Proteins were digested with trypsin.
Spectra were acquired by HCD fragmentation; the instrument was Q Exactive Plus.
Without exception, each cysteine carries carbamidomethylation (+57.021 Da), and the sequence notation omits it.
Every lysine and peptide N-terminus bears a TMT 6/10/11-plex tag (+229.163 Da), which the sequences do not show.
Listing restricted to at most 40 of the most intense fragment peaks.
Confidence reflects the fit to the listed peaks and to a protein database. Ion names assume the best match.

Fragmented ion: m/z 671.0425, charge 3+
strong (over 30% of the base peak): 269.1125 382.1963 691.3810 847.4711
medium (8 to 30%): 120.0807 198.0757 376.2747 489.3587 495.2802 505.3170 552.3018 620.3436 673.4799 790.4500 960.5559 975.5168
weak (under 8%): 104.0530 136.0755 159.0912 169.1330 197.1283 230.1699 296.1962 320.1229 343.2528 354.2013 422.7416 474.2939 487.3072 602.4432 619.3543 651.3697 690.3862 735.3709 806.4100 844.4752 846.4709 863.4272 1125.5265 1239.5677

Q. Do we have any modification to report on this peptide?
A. No, there is none to report.

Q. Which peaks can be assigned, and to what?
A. [(104.0530, "Imm-M"), (120.0807, "Imm-F"), (230.1699, "whole tag"), (376.2747, "y1"), (474.2939, "b2"), (489.3587, "y2"), (602.4432, "y3"), (673.4799, "y4"), (735.3709, "b4"), (806.4100, "b5"), (863.4272, "b6"), (1125.5265, "b8"), (1239.5677, "b9")]

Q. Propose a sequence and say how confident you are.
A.
1) MITCAGFDNVALLK	secure

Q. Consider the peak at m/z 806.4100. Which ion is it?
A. The signal at m/z 806.4100 is annotated b5: the first 5 residues (MITCA), charge 1+.